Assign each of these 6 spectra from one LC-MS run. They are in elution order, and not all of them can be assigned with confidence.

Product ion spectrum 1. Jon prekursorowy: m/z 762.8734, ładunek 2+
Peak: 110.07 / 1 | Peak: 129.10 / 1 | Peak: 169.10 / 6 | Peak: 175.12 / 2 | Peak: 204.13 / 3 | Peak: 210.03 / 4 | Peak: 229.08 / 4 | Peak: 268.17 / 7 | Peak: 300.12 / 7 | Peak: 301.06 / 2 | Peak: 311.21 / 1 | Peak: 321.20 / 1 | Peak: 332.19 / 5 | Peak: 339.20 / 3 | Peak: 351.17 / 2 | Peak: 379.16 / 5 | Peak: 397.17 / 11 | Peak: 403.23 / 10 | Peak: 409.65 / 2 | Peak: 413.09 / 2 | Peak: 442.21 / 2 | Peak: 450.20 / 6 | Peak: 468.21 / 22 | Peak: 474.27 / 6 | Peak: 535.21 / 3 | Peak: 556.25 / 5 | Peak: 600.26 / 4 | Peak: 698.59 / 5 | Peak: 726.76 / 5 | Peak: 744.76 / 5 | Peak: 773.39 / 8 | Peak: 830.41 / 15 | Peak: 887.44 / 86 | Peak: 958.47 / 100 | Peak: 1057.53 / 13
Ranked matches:
1. (+42.01)-ADAPAVAGGGGGGAAAGAGK (0.75)
Peaks accounted for:
Peak: 110.07 / 1 (?) | Peak: 129.10 / 1 (y(1)-H2O) | Peak: 169.10 / 6 (AP internal) | Peak: 175.12 / 2 (?) | Peak: 204.13 / 3 (y(2)) | Peak: 210.03 / 4 (?) | Peak: 229.08 / 4 (b(2)) | Peak: 268.17 / 7 (PAV internal) | Peak: 300.12 / 7 (b(3)) | Peak: 301.06 / 2 (?) | Peak: 311.21 / 1 (?) | Peak: 321.20 / 1 (?) | Peak: 332.19 / 5 (y(4)) | Peak: 339.20 / 3 (APAV internal) | Peak: 351.17 / 2 (?) | Peak: 379.16 / 5 (b(4)-H2O) | Peak: 397.17 / 11 (b(4)) | Peak: 403.23 / 10 (y(5)) | Peak: 409.65 / 2 (?) | Peak: 413.09 / 2 (?) | Peak: 442.21 / 2 (?) | Peak: 450.20 / 6 (b(5)-H2O) | Peak: 468.21 / 22 (b(5)) | Peak: 474.27 / 6 (y(6)) | Peak: 535.21 / 3 (?) | Peak: 556.25 / 5 (?) | Peak: 600.26 / 4 (?) | Peak: 698.59 / 5 (?) | Peak: 726.76 / 5 (?) | Peak: 744.76 / 5 (?) | Peak: 773.39 / 8 (y(11)) | Peak: 830.41 / 15 (y(12)) | Peak: 887.44 / 86 (y(13)) | Peak: 958.47 / 100 (y(14)) | Peak: 1057.53 / 13 (y(15))

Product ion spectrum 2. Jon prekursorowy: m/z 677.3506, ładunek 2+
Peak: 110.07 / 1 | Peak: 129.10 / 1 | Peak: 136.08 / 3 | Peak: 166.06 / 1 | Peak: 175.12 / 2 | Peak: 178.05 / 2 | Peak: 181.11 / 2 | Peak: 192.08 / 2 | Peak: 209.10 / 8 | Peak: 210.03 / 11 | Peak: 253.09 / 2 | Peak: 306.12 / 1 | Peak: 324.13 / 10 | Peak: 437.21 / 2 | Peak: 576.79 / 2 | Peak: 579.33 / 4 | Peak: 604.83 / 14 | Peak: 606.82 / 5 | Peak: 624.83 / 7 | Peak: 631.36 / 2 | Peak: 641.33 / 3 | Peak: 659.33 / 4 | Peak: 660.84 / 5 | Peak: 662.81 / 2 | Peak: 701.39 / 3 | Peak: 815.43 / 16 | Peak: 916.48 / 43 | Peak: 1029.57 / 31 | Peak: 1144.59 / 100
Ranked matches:
1. AHDITNAVNLER selected as M+1 (0.99)
Peaks accounted for:
Peak: 110.07 / 1 (imm H) | Peak: 129.10 / 1 (?) | Peak: 136.08 / 3 (?) | Peak: 166.06 / 1 (?) | Peak: 175.12 / 2 (y(1)) | Peak: 178.05 / 2 (?) | Peak: 181.11 / 2 (a(2)) | Peak: 192.08 / 2 (?) | Peak: 209.10 / 8 (b(2)) | Peak: 210.03 / 11 (?) | Peak: 253.09 / 2 (HD internal) | Peak: 306.12 / 1 (b(3)-H2O) | Peak: 324.13 / 10 (b(3)) | Peak: 437.21 / 2 (b(4)) | Peak: 576.79 / 2 (?) | Peak: 579.33 / 4 (?) | Peak: 604.83 / 14 (?) | Peak: 606.82 / 5 (?) | Peak: 624.83 / 7 (?) | Peak: 631.36 / 2 (?) | Peak: 641.33 / 3 (y(11)²⁺) | Peak: 659.33 / 4 (?) | Peak: 660.84 / 5 (?) | Peak: 662.81 / 2 (?) | Peak: 701.39 / 3 (y(6)) | Peak: 815.43 / 16 (y(7)) | Peak: 916.48 / 43 (y(8)) | Peak: 1029.57 / 31 (y(9)) | Peak: 1144.59 / 100 (y(10))

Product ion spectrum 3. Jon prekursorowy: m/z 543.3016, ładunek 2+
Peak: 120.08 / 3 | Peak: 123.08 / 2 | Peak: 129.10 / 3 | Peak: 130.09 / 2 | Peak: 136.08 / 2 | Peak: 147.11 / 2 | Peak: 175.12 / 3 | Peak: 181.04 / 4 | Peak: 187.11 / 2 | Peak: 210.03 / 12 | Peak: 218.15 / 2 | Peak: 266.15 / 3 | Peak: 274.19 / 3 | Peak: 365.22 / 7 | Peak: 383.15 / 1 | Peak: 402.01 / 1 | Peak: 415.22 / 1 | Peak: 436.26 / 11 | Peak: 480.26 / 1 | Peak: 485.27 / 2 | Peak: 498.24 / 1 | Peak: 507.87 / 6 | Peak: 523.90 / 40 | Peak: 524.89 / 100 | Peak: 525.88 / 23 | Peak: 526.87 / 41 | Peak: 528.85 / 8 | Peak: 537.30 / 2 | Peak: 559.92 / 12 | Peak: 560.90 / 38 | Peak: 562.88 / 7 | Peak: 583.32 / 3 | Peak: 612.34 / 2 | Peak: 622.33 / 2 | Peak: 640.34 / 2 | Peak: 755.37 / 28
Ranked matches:
1. (+26.02)-PAAVAFGDIAK (0.90)
Peaks accounted for:
Peak: 120.08 / 3 (imm F) | Peak: 123.08 / 2 (?) | Peak: 129.10 / 3 (y(1)-H2O) | Peak: 130.09 / 2 (y(1)-NH3) | Peak: 136.08 / 2 (?) | Peak: 147.11 / 2 (y(1)) | Peak: 175.12 / 3 (?) | Peak: 181.04 / 4 (?) | Peak: 187.11 / 2 (?) | Peak: 210.03 / 12 (?) | Peak: 218.15 / 2 (y(2)) | Peak: 266.15 / 3 (b(3)) | Peak: 274.19 / 3 (?) | Peak: 365.22 / 7 (b(4)) | Peak: 383.15 / 1 (?) | Peak: 402.01 / 1 (?) | Peak: 415.22 / 1 (?) | Peak: 436.26 / 11 (b(5)) | Peak: 480.26 / 1 (?) | Peak: 485.27 / 2 (y(5)-H2O) | Peak: 498.24 / 1 (?) | Peak: 507.87 / 6 (?) | Peak: 523.90 / 40 (?) | Peak: 524.89 / 100 (?) | Peak: 525.88 / 23 (?) | Peak: 526.87 / 41 (?) | Peak: 528.85 / 8 (?) | Peak: 537.30 / 2 (?) | Peak: 559.92 / 12 (?) | Peak: 560.90 / 38 (?) | Peak: 562.88 / 7 (?) | Peak: 583.32 / 3 (b(6)) | Peak: 612.34 / 2 (?) | Peak: 622.33 / 2 (?) | Peak: 640.34 / 2 (?) | Peak: 755.37 / 28 (b(8))

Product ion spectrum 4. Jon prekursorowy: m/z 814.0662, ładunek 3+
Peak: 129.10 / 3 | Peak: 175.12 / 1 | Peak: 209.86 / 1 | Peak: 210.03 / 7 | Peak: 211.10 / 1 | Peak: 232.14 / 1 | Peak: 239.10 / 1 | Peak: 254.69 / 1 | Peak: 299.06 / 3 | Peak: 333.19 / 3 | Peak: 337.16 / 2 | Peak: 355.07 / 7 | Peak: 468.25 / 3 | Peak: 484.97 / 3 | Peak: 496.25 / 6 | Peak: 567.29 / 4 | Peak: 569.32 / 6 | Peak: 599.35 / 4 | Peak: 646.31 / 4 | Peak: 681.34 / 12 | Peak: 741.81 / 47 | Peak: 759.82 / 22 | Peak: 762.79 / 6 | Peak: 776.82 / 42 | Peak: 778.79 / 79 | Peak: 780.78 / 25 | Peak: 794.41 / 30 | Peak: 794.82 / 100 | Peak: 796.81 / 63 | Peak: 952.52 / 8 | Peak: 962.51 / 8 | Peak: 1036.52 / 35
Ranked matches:
1. SVKELEVEVENM(+15.99)GGQLNAYTGR selected as M+1 (0.90)
Peaks accounted for:
Peak: 129.10 / 3 (?) | Peak: 175.12 / 1 (y(1)) | Peak: 209.86 / 1 (?) | Peak: 210.03 / 7 (?) | Peak: 211.10 / 1 (?) | Peak: 232.14 / 1 (y(2)) | Peak: 239.10 / 1 (?) | Peak: 254.69 / 1 (?) | Peak: 299.06 / 3 (?) | Peak: 333.19 / 3 (y(3)) | Peak: 337.16 / 2 (?) | Peak: 355.07 / 7 (?) | Peak: 468.25 / 3 (?) | Peak: 484.97 / 3 (?) | Peak: 496.25 / 6 (y(4)) | Peak: 567.29 / 4 (y(5)) | Peak: 569.32 / 6 (?) | Peak: 599.35 / 4 (?) | Peak: 646.31 / 4 (?) | Peak: 681.34 / 12 (y(6)) | Peak: 741.81 / 47 (?) | Peak: 759.82 / 22 (?) | Peak: 762.79 / 6 (?) | Peak: 776.82 / 42 (?) | Peak: 778.79 / 79 (?) | Peak: 780.78 / 25 (?) | Peak: 794.41 / 30 (y(7)) | Peak: 794.82 / 100 (?) | Peak: 796.81 / 63 (?) | Peak: 952.52 / 8 (?) | Peak: 962.51 / 8 (?) | Peak: 1036.52 / 35 (y(10))

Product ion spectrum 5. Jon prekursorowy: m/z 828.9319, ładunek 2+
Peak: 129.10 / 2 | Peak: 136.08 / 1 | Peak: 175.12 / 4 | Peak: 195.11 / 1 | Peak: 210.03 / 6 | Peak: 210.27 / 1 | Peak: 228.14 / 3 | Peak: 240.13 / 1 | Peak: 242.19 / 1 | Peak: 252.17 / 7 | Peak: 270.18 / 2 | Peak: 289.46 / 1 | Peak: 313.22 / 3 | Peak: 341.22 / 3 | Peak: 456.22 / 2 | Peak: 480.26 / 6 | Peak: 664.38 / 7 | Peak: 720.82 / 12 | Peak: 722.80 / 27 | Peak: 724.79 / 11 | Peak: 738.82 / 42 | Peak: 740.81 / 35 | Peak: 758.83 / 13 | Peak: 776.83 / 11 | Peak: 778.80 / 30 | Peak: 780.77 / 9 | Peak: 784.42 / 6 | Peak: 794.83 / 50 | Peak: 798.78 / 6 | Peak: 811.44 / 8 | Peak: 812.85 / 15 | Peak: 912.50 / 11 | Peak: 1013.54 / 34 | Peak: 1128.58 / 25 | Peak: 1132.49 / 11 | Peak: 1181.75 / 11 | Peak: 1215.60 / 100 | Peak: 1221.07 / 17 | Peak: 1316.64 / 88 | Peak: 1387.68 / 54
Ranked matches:
1. K(+27.99)LATSDTTFALAYAR (0.70)
2. (+27.99)-KLATSDTTFALAYAR (0.15)
Peaks accounted for, taking the likeliest candidate:
Peak: 129.10 / 2 (a(1)) | Peak: 136.08 / 1 (imm Y) | Peak: 175.12 / 4 (y(1)) | Peak: 195.11 / 1 (?) | Peak: 210.03 / 6 (?) | Peak: 210.27 / 1 (?) | Peak: 228.14 / 3 (?) | Peak: 240.13 / 1 (?) | Peak: 242.19 / 1 (a(2)) | Peak: 252.17 / 7 (b(2)-H2O) | Peak: 270.18 / 2 (b(2)) | Peak: 289.46 / 1 (?) | Peak: 313.22 / 3 (a(3)) | Peak: 341.22 / 3 (b(3)) | Peak: 456.22 / 2 (?) | Peak: 480.26 / 6 (y(4)) | Peak: 664.38 / 7 (y(6)) | Peak: 720.82 / 12 (?) | Peak: 722.80 / 27 (?) | Peak: 724.79 / 11 (?) | Peak: 738.82 / 42 (?) | Peak: 740.81 / 35 (?) | Peak: 758.83 / 13 (?) | Peak: 776.83 / 11 (?) | Peak: 778.80 / 30 (?) | Peak: 780.77 / 9 (?) | Peak: 784.42 / 6 (?) | Peak: 794.83 / 50 (?) | Peak: 798.78 / 6 (?) | Peak: 811.44 / 8 (y(7)) | Peak: 812.85 / 15 (?) | Peak: 912.50 / 11 (y(8)) | Peak: 1013.54 / 34 (y(9)) | Peak: 1128.58 / 25 (y(10)) | Peak: 1132.49 / 11 (?) | Peak: 1181.75 / 11 (?) | Peak: 1215.60 / 100 (y(11)) | Peak: 1221.07 / 17 (?) | Peak: 1316.64 / 88 (y(12)) | Peak: 1387.68 / 54 (y(13))

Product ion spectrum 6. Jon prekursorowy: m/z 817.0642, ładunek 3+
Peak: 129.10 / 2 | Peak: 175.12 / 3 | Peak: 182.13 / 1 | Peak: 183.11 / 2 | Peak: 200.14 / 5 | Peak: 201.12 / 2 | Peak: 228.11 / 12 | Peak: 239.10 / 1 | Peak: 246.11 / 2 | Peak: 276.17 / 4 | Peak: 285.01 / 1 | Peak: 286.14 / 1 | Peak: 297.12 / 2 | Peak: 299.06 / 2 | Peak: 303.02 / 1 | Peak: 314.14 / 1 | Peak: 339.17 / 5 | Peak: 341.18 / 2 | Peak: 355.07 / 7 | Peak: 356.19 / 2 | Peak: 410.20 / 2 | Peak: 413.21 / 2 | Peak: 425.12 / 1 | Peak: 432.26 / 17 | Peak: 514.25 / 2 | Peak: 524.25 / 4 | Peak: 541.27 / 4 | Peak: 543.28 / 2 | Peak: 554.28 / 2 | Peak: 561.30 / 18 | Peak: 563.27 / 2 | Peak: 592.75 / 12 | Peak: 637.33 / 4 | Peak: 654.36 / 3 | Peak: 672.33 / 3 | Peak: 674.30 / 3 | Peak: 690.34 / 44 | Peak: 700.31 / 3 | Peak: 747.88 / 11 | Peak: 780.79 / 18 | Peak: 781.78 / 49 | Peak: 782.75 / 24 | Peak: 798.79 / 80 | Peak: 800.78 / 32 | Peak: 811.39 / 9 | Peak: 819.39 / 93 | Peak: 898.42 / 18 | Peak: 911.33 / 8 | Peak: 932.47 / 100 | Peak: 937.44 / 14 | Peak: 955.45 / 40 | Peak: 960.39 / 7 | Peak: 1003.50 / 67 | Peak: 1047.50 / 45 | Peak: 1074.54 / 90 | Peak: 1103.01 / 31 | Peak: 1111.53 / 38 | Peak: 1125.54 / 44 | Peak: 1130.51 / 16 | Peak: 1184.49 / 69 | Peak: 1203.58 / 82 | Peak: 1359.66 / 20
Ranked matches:
1. QVQGQLGEDLGVEAALEEEGVTR with a sodium ion in place of a proton (+21.982 Da); the site is not settled (0.90)
Peaks accounted for:
Peak: 129.10 / 2 (?) | Peak: 175.12 / 3 (y(1)) | Peak: 182.13 / 1 (?) | Peak: 183.11 / 2 (VT-H2O internal) | Peak: 200.14 / 5 (a(2)) | Peak: 201.12 / 2 (VT internal) | Peak: 228.11 / 12 (?) | Peak: 239.10 / 1 (?) | Peak: 246.11 / 2 (?) | Peak: 276.17 / 4 (y(2)) | Peak: 285.01 / 1 (?) | Peak: 286.14 / 1 (DLG internal) | Peak: 297.12 / 2 (?) | Peak: 299.06 / 2 (?) | Peak: 303.02 / 1 (?) | Peak: 314.14 / 1 (?) | Peak: 339.17 / 5 (b(3)-NH3) | Peak: 341.18 / 2 (?) | Peak: 355.07 / 7 (?) | Peak: 356.19 / 2 (b(3)) | Peak: 410.20 / 2 (?) | Peak: 413.21 / 2 (b(4)) | Peak: 425.12 / 1 (?) | Peak: 432.26 / 17 (y(4)) | Peak: 514.25 / 2 (?) | Peak: 524.25 / 4 (b(5)-NH3) | Peak: 541.27 / 4 (b(5)) | Peak: 543.28 / 2 (y(5)-H2O) | Peak: 554.28 / 2 (?) | Peak: 561.30 / 18 (y(5)) | Peak: 563.27 / 2 (?) | Peak: 592.75 / 12 (?) | Peak: 637.33 / 4 (b(6)-NH3) | Peak: 654.36 / 3 (b(6)) | Peak: 672.33 / 3 (y(6)-H2O) | Peak: 674.30 / 3 (?) | Peak: 690.34 / 44 (y(6)) | Peak: 700.31 / 3 (?) | Peak: 747.88 / 11 (y(14)²⁺) | Peak: 780.79 / 18 (?) | Peak: 781.78 / 49 (?) | Peak: 782.75 / 24 (?) | Peak: 798.79 / 80 (?) | Peak: 800.78 / 32 (?) | Peak: 811.39 / 9 (parent-NH3³⁺) | Peak: 819.39 / 93 (y(7)) | Peak: 898.42 / 18 (y(17)²⁺) | Peak: 911.33 / 8 (?) | Peak: 932.47 / 100 (y(8)) | Peak: 937.44 / 14 (b(9)-H2O) | Peak: 955.45 / 40 (b(9)) | Peak: 960.39 / 7 (?) | Peak: 1003.50 / 67 (y(9)) | Peak: 1047.50 / 45 (y(20)²⁺) | Peak: 1074.54 / 90 (y(10)) | Peak: 1103.01 / 31 (y(21)-NH3²⁺) | Peak: 1111.53 / 38 (y(21)²⁺) | Peak: 1125.54 / 44 (b(11)) | Peak: 1130.51 / 16 (?) | Peak: 1184.49 / 69 (?) | Peak: 1203.58 / 82 (?) | Peak: 1359.66 / 20 (?)

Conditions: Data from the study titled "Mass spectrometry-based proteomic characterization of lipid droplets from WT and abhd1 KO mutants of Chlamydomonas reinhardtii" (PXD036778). Sample organism: Chlamydomonas reinhardtii. Sample conditions: material: isolated lipid droplets; treatment: nitrogen starvation; genotype: wild type. The peptides result from digestion with trypsin. Spectra were acquired on Q Exactive HF.